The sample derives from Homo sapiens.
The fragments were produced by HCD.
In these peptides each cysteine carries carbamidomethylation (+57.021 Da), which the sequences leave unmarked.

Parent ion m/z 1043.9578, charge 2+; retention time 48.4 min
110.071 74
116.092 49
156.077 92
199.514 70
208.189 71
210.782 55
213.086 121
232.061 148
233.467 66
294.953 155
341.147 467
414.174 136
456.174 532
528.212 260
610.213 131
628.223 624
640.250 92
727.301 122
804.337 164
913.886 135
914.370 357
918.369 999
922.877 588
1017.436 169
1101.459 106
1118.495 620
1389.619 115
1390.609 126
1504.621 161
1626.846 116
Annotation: 156.077 (y_1), 414.174 (y_4), 528.212 (y_5), 804.337 (y_7), 918.369 (y_8), 1017.436 (y_9), 1118.495 (y_10), 1389.619 (y_13), 1504.621 (y_14), 922.877 (y_17(2+)), 1101.459 (y_10-17), 913.886 (y_17-18(2+)), 914.370 (y_17-17(2+)), 213.086 (PD internal), 341.147 (PDQ internal), 456.174 (PDQD internal), 628.223 (PDQDGD internal), 110.071 (immonium H)
Assignment: ELPDQDGDVTVNFENSNGH
Assignment confidence: 0.99
Modifications: none
Molecular formula: C86H127N25O36
Calculated monoisotopic mass: 2085.8876 Da
Error: +6.5 ppm
Share of listed intensity explained: 83%
Species: Homo sapiens
Residues whose order the peaks leave open: E1-L2, P3-Q5, G7-V9, F13-E14, S16-G18